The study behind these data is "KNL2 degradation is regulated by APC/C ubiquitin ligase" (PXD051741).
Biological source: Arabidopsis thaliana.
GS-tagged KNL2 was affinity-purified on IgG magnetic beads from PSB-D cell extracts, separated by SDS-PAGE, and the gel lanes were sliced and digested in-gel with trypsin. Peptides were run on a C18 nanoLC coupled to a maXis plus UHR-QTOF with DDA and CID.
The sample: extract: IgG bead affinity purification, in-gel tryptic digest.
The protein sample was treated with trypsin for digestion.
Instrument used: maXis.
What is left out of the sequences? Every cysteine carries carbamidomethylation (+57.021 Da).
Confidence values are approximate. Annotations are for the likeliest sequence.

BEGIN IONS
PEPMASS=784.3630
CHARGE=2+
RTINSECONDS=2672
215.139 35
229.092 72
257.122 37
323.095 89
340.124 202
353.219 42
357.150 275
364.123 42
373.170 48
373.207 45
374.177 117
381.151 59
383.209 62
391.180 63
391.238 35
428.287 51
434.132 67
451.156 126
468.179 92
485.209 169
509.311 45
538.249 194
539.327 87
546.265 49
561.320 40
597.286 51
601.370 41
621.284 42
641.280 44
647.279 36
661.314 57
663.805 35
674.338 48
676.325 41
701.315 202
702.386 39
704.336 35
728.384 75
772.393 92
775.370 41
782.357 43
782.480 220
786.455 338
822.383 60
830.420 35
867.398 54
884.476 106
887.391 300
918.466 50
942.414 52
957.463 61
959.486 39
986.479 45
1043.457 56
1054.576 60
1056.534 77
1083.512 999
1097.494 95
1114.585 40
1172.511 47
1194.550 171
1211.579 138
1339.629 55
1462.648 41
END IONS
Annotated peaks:
391.18  y(3) +EDK
538.25  y(4) +F
701.32  y(5) +Y
887.39  y(6) +W
1083.51  y(8) +PV
1211.58  y(9) +Q
1339.63  y(10) +Q
229.09  b(2) +NN
357.15  b(3) +Q
485.21  b(4) +Q
867.40  b(7) +PVW
373.17  y(3)-H2O
1194.55  y(9)-NH3
597.29  y(9)-H2O²⁺
661.31  y(10)-H2O²⁺
340.12  b(3)-NH3
468.18  b(4)-NH3
257.12  internal QQ
383.21  internal PVW
822.38  internal PVWYFE
Peptide matches:
1. NNQQPVWYFEDK	99%
Matched intensity: 53%
Cleavages seen: 7 of 11
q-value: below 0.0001
Measured neutral mass: 1566.711 Da
Order taken from the database: P5-V6, E10-K12